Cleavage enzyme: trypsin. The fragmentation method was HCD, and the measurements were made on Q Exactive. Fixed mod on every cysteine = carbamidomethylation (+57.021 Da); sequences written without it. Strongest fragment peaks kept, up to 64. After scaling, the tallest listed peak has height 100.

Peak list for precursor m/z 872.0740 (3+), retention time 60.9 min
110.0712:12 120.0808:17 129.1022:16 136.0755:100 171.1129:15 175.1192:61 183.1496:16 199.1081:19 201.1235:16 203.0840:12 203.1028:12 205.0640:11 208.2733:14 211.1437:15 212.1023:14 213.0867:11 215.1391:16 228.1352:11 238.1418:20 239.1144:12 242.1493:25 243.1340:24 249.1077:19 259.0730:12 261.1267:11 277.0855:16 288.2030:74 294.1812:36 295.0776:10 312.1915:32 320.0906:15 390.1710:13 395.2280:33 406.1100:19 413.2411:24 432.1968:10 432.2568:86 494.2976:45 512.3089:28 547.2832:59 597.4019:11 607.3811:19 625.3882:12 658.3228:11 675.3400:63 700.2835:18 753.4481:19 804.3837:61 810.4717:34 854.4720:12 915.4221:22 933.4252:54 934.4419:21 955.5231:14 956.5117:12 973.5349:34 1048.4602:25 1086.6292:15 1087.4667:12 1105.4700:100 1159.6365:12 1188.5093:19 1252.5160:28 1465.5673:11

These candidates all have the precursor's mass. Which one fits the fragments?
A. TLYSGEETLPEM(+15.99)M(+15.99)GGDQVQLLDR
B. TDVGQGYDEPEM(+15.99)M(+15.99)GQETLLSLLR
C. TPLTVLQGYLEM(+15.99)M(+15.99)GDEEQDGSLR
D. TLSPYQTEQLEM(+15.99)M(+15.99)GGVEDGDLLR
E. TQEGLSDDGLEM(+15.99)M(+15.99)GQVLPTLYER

Best fit: C

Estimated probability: 0.99
Annotated peaks: 136.0755 (Y immonium); 171.1129 (a2); 175.1192 (y1); 183.1496 (PL-CO internal); 199.1081 (b2); 201.1235 (TV internal); 205.0640 (M(+15.99)G internal); 211.1437 (PL internal); 215.1391 (LT internal); 242.1493 (LQ internal); 243.1340 (LE internal); 259.0730 (EM(+15.99)-H2O internal); 277.0855 (EM(+15.99) internal); 288.2030 (y2); 294.1812 (b3-H2O); 295.0776 (M(+15.99)M(+15.99) internal); 312.1915 (b3); 320.0906 (M(+15.99)GD internal); 390.1710 (LEM(+15.99) internal); 395.2280 (b4-H2O); 413.2411 (b4); 432.2568 (y4); 494.2976 (b5-H2O); 512.3089 (b5); 547.2832 (y5); 607.3811 (b6-H2O); 625.3882 (b6); 658.3228 (y6-NH3); 675.3400 (y6); 700.2835 (y12^2); 753.4481 (b7); 804.3837 (y7); 810.4717 (b8); 915.4221 (y8-H2O); 933.4252 (y8); 955.5231 (b9-H2O); 956.5117 (b9-NH3); 973.5349 (b9); 1048.4602 (y9); 1086.6292 (b10); 1087.4667 (y10-H2O); 1105.4700 (y10); 1188.5093 (y11-CH4SO); 1252.5160 (y11)